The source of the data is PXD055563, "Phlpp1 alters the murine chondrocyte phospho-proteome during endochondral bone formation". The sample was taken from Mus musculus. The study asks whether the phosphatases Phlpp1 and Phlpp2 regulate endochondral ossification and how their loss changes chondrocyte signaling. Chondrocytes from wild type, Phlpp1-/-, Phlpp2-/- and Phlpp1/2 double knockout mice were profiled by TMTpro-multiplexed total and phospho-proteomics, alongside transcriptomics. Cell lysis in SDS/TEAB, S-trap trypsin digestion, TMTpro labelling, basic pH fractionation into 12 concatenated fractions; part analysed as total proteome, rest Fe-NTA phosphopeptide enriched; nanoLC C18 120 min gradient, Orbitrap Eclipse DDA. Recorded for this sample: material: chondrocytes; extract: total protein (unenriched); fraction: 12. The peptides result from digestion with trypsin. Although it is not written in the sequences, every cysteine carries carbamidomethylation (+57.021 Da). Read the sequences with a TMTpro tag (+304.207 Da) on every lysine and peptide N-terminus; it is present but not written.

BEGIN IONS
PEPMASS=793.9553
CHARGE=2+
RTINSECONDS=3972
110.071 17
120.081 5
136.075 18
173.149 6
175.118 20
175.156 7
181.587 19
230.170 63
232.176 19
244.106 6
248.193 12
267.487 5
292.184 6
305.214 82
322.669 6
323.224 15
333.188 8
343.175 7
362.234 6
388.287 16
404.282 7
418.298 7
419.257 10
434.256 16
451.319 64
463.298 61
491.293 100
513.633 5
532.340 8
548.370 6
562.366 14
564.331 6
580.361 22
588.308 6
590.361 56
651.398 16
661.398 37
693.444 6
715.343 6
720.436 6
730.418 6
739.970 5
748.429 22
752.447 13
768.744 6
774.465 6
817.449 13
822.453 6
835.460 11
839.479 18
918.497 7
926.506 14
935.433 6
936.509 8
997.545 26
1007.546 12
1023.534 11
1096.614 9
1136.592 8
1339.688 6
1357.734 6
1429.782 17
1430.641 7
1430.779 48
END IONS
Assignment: WVASSTAEK
Reliability: 99%
Elemental formula: C59[13C]14H117N13[15N]4O21
Calculated monoisotopic mass: 1585.8961 Da
Protein's organism: Mus musculus
Precursor neutral mass: 1585.896 Da
Annotation:
- b1, 491.293
- intact tag, 305.214
- y1, 451.319
- a1, 463.298
- b2, 590.361
- b3, 661.398
- y7, 997.545
- y2, 580.361
- b4, 748.429
- y5, 839.479
- y3, 651.398
- a2, 562.366
- y6, 926.506
- y4, 752.447
- b5-H2O, 817.449
- b7, 1007.546
- b5, 835.460
- y8, 1096.614
- b6, 936.509
- b8, 1136.592
- b6-H2O, 918.497
- a4, 720.436
- b4-H2O, 730.418
- y5-NH3, 822.453